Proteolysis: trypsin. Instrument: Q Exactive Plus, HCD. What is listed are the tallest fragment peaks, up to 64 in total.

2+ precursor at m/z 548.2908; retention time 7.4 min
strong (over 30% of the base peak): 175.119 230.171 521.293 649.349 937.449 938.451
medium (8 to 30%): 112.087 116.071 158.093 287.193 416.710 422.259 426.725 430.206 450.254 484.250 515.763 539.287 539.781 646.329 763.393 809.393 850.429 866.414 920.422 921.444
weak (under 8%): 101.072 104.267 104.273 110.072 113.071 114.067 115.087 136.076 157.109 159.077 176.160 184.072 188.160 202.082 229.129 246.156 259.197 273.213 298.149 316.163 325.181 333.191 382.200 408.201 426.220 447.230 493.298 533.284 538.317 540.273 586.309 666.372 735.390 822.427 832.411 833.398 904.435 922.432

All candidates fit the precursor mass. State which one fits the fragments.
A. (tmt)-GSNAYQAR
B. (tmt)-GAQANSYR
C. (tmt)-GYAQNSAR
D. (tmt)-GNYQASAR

The answer is C. b and y ions matched: 5 for A, 3 for B, 12 for C and 7 for D.

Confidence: 0.99
Fragment annotation:
  175.119 y1+
  246.156 y2+
  333.191 y3+
  447.230 y4+
  646.329 y6+
  809.393 y7+
  287.193 b1+
  450.254 b2+
  521.293 b3+
  649.349 b4+
  763.393 b5+
  850.429 b6+
  157.109 y1-H2O+
  158.093 y1-NH3+
  229.129 y2-NH3+
  316.163 y3-NH3+
  430.206 y4-NH3+
  832.411 b6-H2O+
  833.398 b6-NH3+
  904.435 b7-NH3+
  259.197 a1+
  422.259 a2+
  493.298 a3+
  822.427 a6+
  539.287 p-H2O++
  539.781 p-NH3++
  159.077 int. SA
  184.072 int. NS-H2O
  202.082 int. NS
  101.072 immonium Q
  112.087 immonium R-NH3
  136.076 immonium Y
  230.171 tag ion